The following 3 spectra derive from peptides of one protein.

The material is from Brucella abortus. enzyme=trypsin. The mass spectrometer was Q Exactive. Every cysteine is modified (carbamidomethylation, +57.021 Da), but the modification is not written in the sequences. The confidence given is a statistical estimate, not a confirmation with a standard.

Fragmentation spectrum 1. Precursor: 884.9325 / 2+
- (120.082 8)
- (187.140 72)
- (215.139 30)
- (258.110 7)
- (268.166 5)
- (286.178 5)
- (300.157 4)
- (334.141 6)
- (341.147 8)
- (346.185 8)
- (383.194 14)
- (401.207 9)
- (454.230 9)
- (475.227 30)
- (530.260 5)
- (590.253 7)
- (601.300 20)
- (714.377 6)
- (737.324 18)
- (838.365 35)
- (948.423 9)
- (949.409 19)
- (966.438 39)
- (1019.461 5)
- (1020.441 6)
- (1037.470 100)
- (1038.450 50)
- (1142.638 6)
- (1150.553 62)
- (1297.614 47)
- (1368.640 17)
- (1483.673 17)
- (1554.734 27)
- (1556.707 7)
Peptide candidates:
- TIADAFLAQTFDENGR [0.99]
Peaks accounted for: 120.082 (Imm-F); 215.139 (b2+); 258.110 (int ADA); 268.166 (b3-H2O+); 286.178 (b3+); 300.157 (int IAD); 334.141 (int DAF); 346.185 (y3+); 383.194 (b4-H2O+); 401.207 (b4+); 454.230 (b5-H2O+); 475.227 (y4+); 590.253 (y5+); 601.300 (b6-H2O+); 714.377 (b7-H2O+); 737.324 (y6+); 838.365 (y7+); 948.423 (y8-H2O+); 949.409 (y8-NH3+); 966.438 (y8+); 1019.461 (y9-H2O+); 1020.441 (y9-NH3+); 1037.470 (y9+); 1150.553 (y10+); 1297.614 (y11+); 1368.640 (y12+); 1483.673 (y13+); 1554.734 (y14+)

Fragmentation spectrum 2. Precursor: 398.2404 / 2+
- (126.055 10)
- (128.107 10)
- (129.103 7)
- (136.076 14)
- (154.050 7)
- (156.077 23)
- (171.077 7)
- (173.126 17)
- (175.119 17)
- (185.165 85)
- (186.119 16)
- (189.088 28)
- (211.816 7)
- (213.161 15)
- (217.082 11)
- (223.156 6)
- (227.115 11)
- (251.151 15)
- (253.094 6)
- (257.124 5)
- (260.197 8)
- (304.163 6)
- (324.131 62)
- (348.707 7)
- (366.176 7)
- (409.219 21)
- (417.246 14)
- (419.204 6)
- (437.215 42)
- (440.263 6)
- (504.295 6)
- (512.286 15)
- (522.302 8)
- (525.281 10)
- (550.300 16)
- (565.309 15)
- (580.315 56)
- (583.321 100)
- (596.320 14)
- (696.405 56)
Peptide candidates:
- VLADHLK [0.95]
Peaks accounted for: 129.103 (y1-H2O+); 185.165 (a2+); 213.161 (b2+); 260.197 (y2+); 324.131 (int ADH); 348.707 (y6++); 366.176 (int DHL); 437.215 (int LADH); 512.286 (y4+); 565.309 (y5-H2O+); 583.321 (y5+); 696.405 (y6+)

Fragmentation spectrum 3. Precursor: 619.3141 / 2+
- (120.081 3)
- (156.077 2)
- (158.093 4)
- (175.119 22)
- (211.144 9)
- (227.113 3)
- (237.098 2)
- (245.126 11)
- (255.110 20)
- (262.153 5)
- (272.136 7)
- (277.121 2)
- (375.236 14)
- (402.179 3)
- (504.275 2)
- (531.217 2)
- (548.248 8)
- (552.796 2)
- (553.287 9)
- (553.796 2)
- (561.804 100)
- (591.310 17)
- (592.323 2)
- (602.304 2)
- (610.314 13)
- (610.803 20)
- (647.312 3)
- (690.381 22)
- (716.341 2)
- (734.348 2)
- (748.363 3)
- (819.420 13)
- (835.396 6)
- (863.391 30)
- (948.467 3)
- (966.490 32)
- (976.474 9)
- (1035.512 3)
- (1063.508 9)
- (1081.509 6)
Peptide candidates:
- DRFEVSEISR [0.99]
Peaks accounted for: 120.081 (Imm-F); 158.093 (y1-NH3+); 175.119 (y1+); 245.126 (y2-NH3+); 255.110 (b2-NH3+); 262.153 (y2+); 272.136 (b2+); 277.121 (int FE); 375.236 (y3+); 402.179 (b3-NH3+); 504.275 (y4+); 531.217 (b4-NH3+); 548.248 (b4+); 552.796 (y9-H2O++); 553.287 (y9-NH3++); 561.804 (y9++); 591.310 (y5+); 610.314 (prec-H2O++); 610.803 (prec-NH3++); 647.312 (b5+); 690.381 (y6+); 716.341 (b6-H2O+); 734.348 (b6+); 819.420 (y7+); 835.396 (a7+); 863.391 (b7+); 966.490 (y8+); 976.474 (b8+); 1035.512 (a9+); 1063.508 (b9+)

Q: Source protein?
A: D-erythrulose-4-phosphate isomerase (eryI, Q9ZB26).

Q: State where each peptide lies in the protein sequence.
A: VLADHLK (17-23), DRFEVSEISR (24-33), TIADAFLAQTFDENGR (118-133).

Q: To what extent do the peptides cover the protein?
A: Covered: 33 of 151 residues = 22%.